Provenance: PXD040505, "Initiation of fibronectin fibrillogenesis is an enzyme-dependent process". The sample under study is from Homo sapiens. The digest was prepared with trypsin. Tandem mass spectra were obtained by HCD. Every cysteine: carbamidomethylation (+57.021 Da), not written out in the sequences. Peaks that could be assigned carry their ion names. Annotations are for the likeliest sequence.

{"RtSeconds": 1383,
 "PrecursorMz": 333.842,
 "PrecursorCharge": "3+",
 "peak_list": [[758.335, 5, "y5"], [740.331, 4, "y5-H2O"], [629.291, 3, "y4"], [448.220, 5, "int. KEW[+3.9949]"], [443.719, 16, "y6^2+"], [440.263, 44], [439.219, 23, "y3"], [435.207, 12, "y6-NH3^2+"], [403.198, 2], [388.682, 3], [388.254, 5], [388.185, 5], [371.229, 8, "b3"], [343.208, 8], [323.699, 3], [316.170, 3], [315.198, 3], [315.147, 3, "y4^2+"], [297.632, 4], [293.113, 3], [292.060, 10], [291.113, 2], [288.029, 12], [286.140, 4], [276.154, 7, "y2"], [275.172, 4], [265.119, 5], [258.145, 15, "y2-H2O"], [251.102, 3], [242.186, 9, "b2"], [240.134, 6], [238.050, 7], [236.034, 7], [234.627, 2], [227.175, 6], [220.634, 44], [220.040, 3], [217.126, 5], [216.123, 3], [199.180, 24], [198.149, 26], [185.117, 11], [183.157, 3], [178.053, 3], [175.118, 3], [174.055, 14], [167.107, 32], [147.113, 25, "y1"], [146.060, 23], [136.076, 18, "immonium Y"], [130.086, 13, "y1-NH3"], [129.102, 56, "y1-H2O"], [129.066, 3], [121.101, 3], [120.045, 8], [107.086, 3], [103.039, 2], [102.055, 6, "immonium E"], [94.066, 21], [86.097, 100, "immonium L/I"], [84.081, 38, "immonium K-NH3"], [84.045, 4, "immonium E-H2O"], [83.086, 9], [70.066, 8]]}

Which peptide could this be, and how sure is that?
IKEW[+3.9949]YEK
Match confidence: probable

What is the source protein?
Keratin, type I cytoskeletal 10 (KRT10, P13645), residues 178 to 184.

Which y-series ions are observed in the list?
y1, y2, y3, y4, y5 and y6.